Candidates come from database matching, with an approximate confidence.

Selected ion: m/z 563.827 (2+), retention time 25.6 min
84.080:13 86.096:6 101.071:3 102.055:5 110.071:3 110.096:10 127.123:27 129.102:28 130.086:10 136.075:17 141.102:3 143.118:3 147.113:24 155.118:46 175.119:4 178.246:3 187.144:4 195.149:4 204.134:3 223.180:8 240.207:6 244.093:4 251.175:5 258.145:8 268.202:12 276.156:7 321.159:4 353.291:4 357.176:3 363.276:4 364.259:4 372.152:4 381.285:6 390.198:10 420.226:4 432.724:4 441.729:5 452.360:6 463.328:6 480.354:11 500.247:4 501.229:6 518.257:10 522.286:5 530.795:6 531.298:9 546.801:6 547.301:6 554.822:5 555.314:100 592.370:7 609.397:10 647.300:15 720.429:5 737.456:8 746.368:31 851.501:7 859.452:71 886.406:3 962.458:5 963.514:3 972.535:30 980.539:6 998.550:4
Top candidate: (+26)-KLLVEQNEK (prob. 90%)
Monoisotopic mass: 1125.6394 Da
Bonds covered: 8 of 8
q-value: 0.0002
Residues whose order the peaks leave open: none
Peaks accounted for: 84.080 immonium K-NH3 | 86.096 immonium L/I | 101.071 immonium Q | 102.055 immonium E | 127.123 a1 | 129.102 y1-H2O | 130.086 y1-NH3 | 147.113 y1 | 155.118 b1 | 240.207 a2 | 244.093 int NE | 251.175 b2-NH3 | 258.145 y2-H2O | 268.202 b2 | 276.156 y2 | 353.291 a3 | 357.176 int VEQ | 363.276 b3-H2O | 364.259 b3-NH3 | 372.152 int EQN | 381.285 b3 | 390.198 y3 | 452.360 a4 | 463.328 b4-NH3 | 480.354 b4 | 500.247 y4-H2O | 501.229 y4-NH3 | 518.257 y4 | 554.822 parent-H2O++ | 555.314 parent-NH3++ | 592.370 b5-NH3 | 609.397 b5 | 647.300 y5 | 720.429 b6-NH3 | 737.456 b6 | 746.368 y6 | 851.501 b7 | 859.452 y7 | 963.514 b8-NH3 | 972.535 y8 | 980.539 b8

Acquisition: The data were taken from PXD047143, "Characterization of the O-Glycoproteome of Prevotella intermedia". Taxon: Prevotella intermedia ATCC 25611 = DSM 20706. Experimental condition: strain: ATCC 25611. Proteins were cut into peptides with trypsin. Instrument and fragmentation method: Orbitrap Fusion Lumos, HCD.